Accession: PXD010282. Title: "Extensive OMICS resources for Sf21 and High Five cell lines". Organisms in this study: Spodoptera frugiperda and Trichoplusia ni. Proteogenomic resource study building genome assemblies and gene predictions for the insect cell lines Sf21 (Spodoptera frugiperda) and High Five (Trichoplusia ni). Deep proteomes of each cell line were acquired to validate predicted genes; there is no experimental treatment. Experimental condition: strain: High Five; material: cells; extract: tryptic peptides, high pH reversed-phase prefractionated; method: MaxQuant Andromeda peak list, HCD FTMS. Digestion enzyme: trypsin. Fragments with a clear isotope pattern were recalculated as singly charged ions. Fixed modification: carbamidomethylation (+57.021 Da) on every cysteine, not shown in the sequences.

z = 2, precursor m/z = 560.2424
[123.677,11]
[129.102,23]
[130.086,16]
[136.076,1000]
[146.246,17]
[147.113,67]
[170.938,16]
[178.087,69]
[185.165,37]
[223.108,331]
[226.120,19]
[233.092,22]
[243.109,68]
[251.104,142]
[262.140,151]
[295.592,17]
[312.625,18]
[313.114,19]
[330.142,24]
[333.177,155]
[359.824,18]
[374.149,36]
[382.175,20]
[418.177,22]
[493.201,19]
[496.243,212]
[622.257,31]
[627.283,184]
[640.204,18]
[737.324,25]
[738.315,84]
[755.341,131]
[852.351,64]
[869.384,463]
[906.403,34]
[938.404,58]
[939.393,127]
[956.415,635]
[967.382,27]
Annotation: y_1 +K (147.113), y_2 +D (262.140), y_3 +A (333.177), y_4 +Y (496.243), y_5 +M (627.283), y_6 +Q (755.341), y_7 +N (869.384), y_8 +S (956.415), b_2 +YS (251.104), b_4 +NQ (493.201), y_1-H2O (129.102), y_1-NH3 (130.086), y_6-H2O (737.324), y_6-NH3 (738.315), y_7-NH3 (852.351), y_8-H2O (938.404), y_8-NH3 (939.393), b_2-H2O (233.092), a_2 (223.108), NQ internal (243.109), SNQ internal (330.142), NQM internal (374.149), imm Y (136.076)
Putative peptide: YSNQMYADK (confidence 99%)
PTMs: none
Calculated monoisotopic mass: 1118.4703 Da
Explained intensity: 91%
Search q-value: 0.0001
From protein: UDP-glucose:glycoprotein glucosyltransferase (LOC113492729, A0A7E5VCZ8)
Location: 913-921
Measured neutral mass: 1118.470 Da
Order not fixed by the main ion series: none